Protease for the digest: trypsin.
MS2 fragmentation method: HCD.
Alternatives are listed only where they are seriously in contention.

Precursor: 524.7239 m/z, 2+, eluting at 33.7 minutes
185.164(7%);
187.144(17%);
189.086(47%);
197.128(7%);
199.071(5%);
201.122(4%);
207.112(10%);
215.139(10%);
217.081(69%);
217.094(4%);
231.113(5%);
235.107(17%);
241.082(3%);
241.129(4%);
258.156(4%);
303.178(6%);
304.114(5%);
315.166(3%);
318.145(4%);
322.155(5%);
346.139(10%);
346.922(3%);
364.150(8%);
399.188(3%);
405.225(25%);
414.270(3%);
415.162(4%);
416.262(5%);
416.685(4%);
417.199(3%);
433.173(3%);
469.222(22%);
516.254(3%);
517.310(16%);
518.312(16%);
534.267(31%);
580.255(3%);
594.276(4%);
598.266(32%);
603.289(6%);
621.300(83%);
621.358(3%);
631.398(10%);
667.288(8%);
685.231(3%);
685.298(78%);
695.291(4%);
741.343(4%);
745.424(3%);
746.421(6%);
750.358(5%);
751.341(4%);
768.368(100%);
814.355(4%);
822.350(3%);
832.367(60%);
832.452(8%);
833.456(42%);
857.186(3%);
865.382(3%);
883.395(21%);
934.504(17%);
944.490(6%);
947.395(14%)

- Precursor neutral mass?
  1047.433 Da, obtained as 2 × (m/z − 1.00728).

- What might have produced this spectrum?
  TDFSEFM[+15.9949]R - 99%

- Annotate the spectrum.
  322.155 y(2) +M[+15.9949]R | 469.222 y(3) +F | 598.266 y(4) +E | 685.298 y(5) +S | 832.367 y(6) +F | 416.685 y(6)^2+ | 947.395 y(7) +D | 217.081 b(2) +TD | 364.150 b(3) +F | 258.156 y(2)-CH4SO | 405.225 y(3)-CH4SO | 534.267 y(4)-CH4SO | 580.255 y(4)-H2O | 621.300 y(5)-CH4SO | 667.288 y(5)-H2O | 768.368 y(6)-CH4SO | 814.355 y(6)-H2O | 883.395 y(7)-CH4SO | 199.071 b(2)-H2O | 346.139 b(3)-H2O | 433.173 b(4)-H2O | 189.086 a(2)
Further peaks fit a co-eluting peptide: LTSDITIAGR, 2+, precursor 523.80. Ions: 215.139 b(2) | 303.178 y(3) | 416.262 y(4) | 417.199 b(4) | 517.310 y(5) | 745.424 y(7) | 832.452 y(8)